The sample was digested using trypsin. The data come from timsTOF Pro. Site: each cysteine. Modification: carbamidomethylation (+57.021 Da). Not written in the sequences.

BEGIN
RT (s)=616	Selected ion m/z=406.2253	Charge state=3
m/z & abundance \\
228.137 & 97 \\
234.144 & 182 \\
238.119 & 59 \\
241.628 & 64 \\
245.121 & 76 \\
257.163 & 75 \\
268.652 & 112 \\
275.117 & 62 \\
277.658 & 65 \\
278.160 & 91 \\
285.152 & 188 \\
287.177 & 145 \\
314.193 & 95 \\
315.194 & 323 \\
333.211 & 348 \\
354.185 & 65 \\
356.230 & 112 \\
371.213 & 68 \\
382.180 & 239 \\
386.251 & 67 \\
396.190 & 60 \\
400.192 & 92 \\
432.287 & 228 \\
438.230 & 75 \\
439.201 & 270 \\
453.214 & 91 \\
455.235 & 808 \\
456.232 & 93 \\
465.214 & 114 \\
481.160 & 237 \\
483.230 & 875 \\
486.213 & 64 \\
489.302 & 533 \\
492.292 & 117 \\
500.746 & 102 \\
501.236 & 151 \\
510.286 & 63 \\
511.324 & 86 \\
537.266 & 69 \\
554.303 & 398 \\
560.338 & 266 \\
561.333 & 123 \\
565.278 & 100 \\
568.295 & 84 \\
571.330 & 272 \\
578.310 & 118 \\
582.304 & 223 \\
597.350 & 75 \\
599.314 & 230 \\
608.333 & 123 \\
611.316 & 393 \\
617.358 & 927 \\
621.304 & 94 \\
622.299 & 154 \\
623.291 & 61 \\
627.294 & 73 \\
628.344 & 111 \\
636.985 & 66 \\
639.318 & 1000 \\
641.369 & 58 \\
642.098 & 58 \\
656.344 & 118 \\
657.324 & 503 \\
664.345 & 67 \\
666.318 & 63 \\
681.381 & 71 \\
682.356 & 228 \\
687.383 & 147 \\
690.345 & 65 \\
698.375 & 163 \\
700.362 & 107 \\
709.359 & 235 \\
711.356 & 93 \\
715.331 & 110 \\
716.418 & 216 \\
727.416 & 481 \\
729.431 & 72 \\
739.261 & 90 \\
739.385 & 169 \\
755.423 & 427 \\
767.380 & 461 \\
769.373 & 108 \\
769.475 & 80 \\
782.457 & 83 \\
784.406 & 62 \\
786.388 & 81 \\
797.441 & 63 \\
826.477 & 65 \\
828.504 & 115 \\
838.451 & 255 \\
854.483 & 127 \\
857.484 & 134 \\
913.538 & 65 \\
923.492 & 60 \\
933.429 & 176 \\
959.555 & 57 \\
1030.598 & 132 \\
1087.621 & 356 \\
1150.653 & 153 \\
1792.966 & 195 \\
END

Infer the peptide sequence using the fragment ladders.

The precursor ion at m/z 406.2253 carries charge 3+, so its neutral mass is 1215.654 Da.

The y-ion series, read from the C-terminus, with a start of 19.018 (water plus a proton):
y2 234.144: +215.126 = possibly K + S (order not shown)
y3 333.211: +99.067 = V
y4 432.287: +99.076 = V
y5 489.302: +57.015 = G
y6 560.338: +71.036 = A
y7 617.358: +57.020 = G
y8 716.418: +99.060 = V
y? 1030.598: +314.180 = possibly K + W (order not shown)
y? 1087.621: +57.023 = G
From the final y ion to the whole peptide (MH+): 129.04 = E

b series from the N-terminal end, starting value H+ (1.007):
b? 400.192: +399.185 = a stretch of undetermined residues
b? 501.236: +101.044 = T
b? 657.324: +156.088 = possibly R, or G + V (order not shown)

From b 400.192, y 1030.598 and the neutral mass: 213.12 = possibly G + R, or N + V (order not shown)

These singly charged ions give only part of the sequence: EG<gap 213.12>TVGAGVV<gap 215.126>.

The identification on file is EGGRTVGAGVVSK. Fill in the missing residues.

Gap 213.12 -> GR (213.123)
Gap 215.126 -> SK (215.127)
The whole peptide comes to 1215.657 Da, against 1215.654 measured.

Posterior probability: 0.99
Fragment matches:
234.144	y2
333.211	y3
432.287	y4
489.302	y5
560.338	y6
617.358	y7
716.418	y8
1030.598	y11
1087.621	y12
400.192	b4
501.236	b5
657.324	b7
382.180	b4-18
483.230	b5-18
582.304	b6-18
639.318	b7-18
767.380	b9-18
285.152	internal VGAG